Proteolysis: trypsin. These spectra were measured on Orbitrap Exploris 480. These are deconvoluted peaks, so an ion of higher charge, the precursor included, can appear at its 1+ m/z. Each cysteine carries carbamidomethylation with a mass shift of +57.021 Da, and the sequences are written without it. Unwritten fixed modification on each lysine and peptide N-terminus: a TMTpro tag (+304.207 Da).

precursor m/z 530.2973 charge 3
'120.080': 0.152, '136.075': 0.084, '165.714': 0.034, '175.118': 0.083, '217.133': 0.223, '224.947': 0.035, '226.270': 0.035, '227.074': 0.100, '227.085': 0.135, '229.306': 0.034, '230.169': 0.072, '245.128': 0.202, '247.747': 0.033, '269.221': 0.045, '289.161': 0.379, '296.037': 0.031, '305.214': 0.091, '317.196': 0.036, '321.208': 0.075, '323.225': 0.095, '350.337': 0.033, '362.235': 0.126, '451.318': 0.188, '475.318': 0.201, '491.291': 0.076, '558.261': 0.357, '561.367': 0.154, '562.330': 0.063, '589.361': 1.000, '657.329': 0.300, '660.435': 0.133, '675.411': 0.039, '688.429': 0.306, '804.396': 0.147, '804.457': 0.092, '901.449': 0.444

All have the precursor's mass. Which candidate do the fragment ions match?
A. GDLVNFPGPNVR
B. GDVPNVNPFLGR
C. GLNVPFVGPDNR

It is C, GLNVPFVGPDNR.

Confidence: 0.99
Peak annotations:
- y1, 175.118
- y2, 289.161
- y5, 558.261
- y6, 657.329
- y7, 804.396
- y8, 901.449
- b1, 362.235
- b2, 475.318
- b3, 589.361
- b4, 688.429
- a3, 561.367
- a4, 660.435
- int(PF-CO), 217.133
- int(PF), 245.128
- F immonium, 120.080
- whole tag, 305.214